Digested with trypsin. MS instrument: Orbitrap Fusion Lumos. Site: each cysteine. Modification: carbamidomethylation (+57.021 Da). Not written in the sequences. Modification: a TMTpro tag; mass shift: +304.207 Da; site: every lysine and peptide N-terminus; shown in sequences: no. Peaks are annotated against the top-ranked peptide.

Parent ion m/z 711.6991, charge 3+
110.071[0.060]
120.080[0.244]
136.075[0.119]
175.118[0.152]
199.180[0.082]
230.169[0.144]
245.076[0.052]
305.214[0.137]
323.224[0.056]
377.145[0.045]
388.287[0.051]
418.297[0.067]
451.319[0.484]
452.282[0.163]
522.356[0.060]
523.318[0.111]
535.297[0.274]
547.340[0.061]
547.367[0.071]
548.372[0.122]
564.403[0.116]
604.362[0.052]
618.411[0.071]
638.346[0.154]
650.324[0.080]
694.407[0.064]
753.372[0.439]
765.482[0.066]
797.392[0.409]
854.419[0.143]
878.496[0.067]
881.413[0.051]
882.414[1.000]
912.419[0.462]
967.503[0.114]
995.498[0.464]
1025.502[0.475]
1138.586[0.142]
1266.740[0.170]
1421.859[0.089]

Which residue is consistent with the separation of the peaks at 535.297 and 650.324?
The interval measures 115.027 and matches aspartate (D), residue mass 115.027.

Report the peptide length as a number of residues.
The peptide is 15 residues long.

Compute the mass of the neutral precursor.
With 1.00728 as the proton mass, (m/z − 1.00728) × 3 = 2132.075 Da.

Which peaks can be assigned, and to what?
882.414  b(5)
1025.502  y(8)
995.498  b(6)
912.419  y(7)
753.372  b(4)
797.392  y(6)
535.297  y(4)
120.080  imm(F)
452.282  b(1)
638.346  b(3)
175.118  y(1)
854.419  a(5)
1138.586  y(9)
305.214  intact tag
967.503  a(6)
523.318  b(2)
650.324  y(5)
245.076  internal-DE
377.145  internal-FDN

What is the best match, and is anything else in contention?
FADDELIIDFDNFVR - 0.99

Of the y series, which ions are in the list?
y1, y4, y5, y6, y7, y8 and y9.

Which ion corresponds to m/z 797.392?
The m/z 797.392 peak is y(6), meaning the last 6 residues (FDNFVR), charge 1+.

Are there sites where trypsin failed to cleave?
No missed sites.